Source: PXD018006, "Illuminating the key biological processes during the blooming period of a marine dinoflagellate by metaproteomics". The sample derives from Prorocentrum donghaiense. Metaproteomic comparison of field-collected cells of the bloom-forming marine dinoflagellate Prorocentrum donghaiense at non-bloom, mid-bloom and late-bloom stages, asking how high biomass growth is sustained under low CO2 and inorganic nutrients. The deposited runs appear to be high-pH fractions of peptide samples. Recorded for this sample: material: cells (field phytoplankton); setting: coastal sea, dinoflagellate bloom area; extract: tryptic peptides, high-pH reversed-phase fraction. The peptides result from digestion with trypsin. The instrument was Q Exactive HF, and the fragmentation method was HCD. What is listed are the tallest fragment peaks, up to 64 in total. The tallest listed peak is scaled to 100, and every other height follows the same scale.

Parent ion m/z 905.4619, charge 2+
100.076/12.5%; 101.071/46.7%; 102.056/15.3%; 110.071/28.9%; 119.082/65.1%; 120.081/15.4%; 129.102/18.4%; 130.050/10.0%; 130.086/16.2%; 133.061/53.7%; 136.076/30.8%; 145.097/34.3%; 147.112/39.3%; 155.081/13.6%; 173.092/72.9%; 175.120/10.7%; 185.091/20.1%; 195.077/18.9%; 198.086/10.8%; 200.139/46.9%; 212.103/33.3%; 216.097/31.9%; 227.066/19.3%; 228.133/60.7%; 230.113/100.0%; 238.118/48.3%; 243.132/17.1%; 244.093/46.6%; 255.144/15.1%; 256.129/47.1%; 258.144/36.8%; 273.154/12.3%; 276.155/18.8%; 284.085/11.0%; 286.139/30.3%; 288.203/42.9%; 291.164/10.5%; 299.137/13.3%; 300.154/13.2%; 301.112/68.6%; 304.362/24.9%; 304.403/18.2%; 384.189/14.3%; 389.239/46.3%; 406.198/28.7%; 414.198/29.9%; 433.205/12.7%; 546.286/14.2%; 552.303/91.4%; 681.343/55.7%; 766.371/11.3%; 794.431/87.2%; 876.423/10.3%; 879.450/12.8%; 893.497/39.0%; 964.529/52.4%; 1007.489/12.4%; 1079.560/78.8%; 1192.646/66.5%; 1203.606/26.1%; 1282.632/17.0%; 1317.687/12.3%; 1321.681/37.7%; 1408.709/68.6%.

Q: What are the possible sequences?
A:
- ATTQSELDAVLEYLEK (high)

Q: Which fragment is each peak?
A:
imm Q 101.071
imm E 102.056
y1-H2O 129.102
y1-NH3 130.086
imm Y 136.076
a2 145.097
y1 147.112
b2-H2O 155.081
b2 173.092
int QS-H2O 198.086
int TQ-H2O 212.103
int QS 216.097
int TQ 230.113
int EL 243.132
b3-H2O 256.129
y2-H2O 258.144
y2 276.155
int DAV 286.139
int LDA 300.154
b4-H2O 384.189
y3 389.239
int LEY 406.198
y4 552.303
y5 681.343
y6 794.431
y7 893.497
y8 964.529
y9 1079.560
y10 1192.646
y11 1321.681
y12 1408.709